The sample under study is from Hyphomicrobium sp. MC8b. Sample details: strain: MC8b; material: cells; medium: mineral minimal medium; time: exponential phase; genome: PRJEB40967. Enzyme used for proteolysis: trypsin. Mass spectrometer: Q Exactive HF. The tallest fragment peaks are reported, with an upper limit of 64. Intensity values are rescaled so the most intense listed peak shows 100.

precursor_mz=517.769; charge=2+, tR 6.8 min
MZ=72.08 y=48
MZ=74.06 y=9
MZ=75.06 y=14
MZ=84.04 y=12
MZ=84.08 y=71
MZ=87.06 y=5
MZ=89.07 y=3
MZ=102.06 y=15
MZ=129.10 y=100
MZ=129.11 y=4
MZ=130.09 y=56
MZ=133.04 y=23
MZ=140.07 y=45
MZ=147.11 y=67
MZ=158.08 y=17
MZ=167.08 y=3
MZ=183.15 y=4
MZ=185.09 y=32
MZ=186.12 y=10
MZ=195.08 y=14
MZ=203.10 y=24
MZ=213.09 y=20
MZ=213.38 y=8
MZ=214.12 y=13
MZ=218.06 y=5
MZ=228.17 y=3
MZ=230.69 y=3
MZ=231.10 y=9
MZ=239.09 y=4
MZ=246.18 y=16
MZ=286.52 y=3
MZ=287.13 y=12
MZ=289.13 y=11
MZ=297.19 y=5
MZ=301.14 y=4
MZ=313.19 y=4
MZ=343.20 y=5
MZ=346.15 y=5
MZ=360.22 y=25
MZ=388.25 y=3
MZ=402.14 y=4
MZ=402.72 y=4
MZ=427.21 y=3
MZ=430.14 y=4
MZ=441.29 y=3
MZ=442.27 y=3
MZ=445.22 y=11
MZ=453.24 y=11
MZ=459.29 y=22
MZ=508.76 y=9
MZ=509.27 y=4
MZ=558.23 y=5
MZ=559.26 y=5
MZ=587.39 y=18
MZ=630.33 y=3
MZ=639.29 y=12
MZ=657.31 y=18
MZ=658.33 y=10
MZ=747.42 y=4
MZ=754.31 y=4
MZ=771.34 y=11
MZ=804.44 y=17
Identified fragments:
imm(V)	72.08
imm(T)	74.06
imm(E-H2O)	84.04
imm(K-NH3)	84.08
imm(N)	87.06
a1	102.06
y1-H2O	129.10
y1-NH3	130.09
imm(C(cam))	133.04
y1	147.11
internal VN-CO	186.12
a2	203.10
b2-H2O	213.09
internal VN	214.12
internal GC(cam)	218.06
y2-H2O	228.17
b2	231.10
y2	246.18
internal C(cam)K	289.13
internal VNV	313.19
y3-NH3	343.20
internal GC(cam)K	346.15
y3	360.22
y7^2	402.72
b4-H2O	430.14
y4-NH3	442.27
internal GC(cam)KV	445.22
y8^2	453.24
y4	459.29
precursor-H2O^2	508.76
b5-H2O	558.23
y5	587.39
b6-H2O	657.31
y6	747.42
b7-H2O	771.34
y7	804.44
Best hit: ETGC(cam)KVNVK
Certainty: secure
Calculated mass: 1033.5226 Da | Bonds covered: 8 of 8 | Source protein: Putative spermidine/putrescine transport system substrate-binding protein (SAMN04488557_2572, A0A1I7NL44) | Order taken from the database: none